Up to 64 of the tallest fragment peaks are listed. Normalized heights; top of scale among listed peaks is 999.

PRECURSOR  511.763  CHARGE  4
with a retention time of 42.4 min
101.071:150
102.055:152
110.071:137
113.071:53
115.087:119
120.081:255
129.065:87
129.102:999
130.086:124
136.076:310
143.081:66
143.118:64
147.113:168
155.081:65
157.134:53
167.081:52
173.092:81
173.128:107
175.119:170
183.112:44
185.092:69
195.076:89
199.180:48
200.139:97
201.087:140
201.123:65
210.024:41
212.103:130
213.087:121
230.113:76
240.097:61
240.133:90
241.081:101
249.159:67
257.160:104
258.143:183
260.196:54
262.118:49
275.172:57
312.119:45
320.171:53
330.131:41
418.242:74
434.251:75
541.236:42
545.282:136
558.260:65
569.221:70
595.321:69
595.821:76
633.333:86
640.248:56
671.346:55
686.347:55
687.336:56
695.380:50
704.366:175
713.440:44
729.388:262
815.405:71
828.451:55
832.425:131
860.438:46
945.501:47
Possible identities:
1) QEAEEAKEALLQASRDQK | probable, 90%
Modified residues: none
Species: Homo sapiens
Precursor neutral mass: 2043.023 Da
Ion assignments:
129.102  y1-H2O
258.143  y2-NH3
704.366  y6
147.113  y1
102.055  immonium E
101.071  a1
832.425  y7
130.086  y1-NH3
257.160  y2-H2O
241.081  b2-NH3
633.333  y5
230.113  a2
815.405  y7-NH3
569.221  b5-H2O
240.097  b2-H2O
275.172  y2
687.336  y6-NH3
640.248  b6-H2O
686.347  y6-H2O
945.501  y8
312.119  b3-NH3
330.131  int. EAE

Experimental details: Sample: Homo sapiens. Conditions of this sample: material: peripheral blood mononuclear cells; treatment: inflammatory stimulation; extract: cytoplasmic protein fraction; method: Q Exactive, shotgun LC-MS/MS. Proteolytic enzyme: trypsin. Acquired with HCD fragmentation.